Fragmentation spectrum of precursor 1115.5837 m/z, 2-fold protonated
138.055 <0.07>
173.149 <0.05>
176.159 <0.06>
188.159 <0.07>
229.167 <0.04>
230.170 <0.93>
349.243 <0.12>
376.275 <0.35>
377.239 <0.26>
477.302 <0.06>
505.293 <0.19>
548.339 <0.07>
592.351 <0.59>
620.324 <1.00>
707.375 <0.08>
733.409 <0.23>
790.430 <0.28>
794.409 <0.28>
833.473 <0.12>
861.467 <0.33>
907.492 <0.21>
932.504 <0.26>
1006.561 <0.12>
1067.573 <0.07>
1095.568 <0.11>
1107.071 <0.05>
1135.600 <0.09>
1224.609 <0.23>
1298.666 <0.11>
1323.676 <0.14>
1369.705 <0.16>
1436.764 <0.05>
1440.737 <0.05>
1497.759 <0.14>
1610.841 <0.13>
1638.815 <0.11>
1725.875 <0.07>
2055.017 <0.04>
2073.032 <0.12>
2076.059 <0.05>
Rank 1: (+229.16)-FQDLGAAYEVLSDSEK(+229.16) (high)
Chemical formula: C94[13C]8H158N20[15N]2O33 | Calculated mass: 2229.1571 Da | Mass error: -1.9 ppm | Share of listed intensity explained: 91% | Cleavages seen: 14 of 15 | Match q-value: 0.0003 | Taxon: Homo sapiens | Measured neutral mass: 2229.153 Da
Assignments:
138.055 <0.07> unknown
173.149 <0.05> unknown
176.159 <0.06> unknown
188.159 <0.07> unknown
229.167 <0.04> unknown
230.170 <0.93> tag ion
349.243 <0.12> a1
376.275 <0.35> y1
377.239 <0.26> b1
477.302 <0.06> a2
505.293 <0.19> b2
548.339 <0.07> unknown
592.351 <0.59> y3
620.324 <1.00> b3
707.375 <0.08> y4
733.409 <0.23> b4
790.430 <0.28> b5
794.409 <0.28> y5
833.473 <0.12> a6
861.467 <0.33> b6
907.492 <0.21> y6
932.504 <0.26> b7
1006.561 <0.12> y7
1067.573 <0.07> a8
1095.568 <0.11> b8
1107.071 <0.05> precursor-NH3++
1135.600 <0.09> y8
1224.609 <0.23> b9
1298.666 <0.11> y9
1323.676 <0.14> b10
1369.705 <0.16> y10
1436.764 <0.05> b11
1440.737 <0.05> y11
1497.759 <0.14> y12
1610.841 <0.13> y13
1638.815 <0.11> b13
1725.875 <0.07> unknown
2055.017 <0.04> unknown
2073.032 <0.12> unknown
2076.059 <0.05> unknown

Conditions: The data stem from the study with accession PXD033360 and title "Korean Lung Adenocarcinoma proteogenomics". The material is from Homo sapiens. Sample conditions: material: lung tissue; clinical group: never-smoker lung adenocarcinoma without EGFR or ALK alteration; extract: tryptic peptides, high-pH reversed-phase fraction, global proteome; fraction: 14. The peptides come from proteins digested with trypsin. Fragmentation was carried out by HCD, with Q Exactive as the instrument.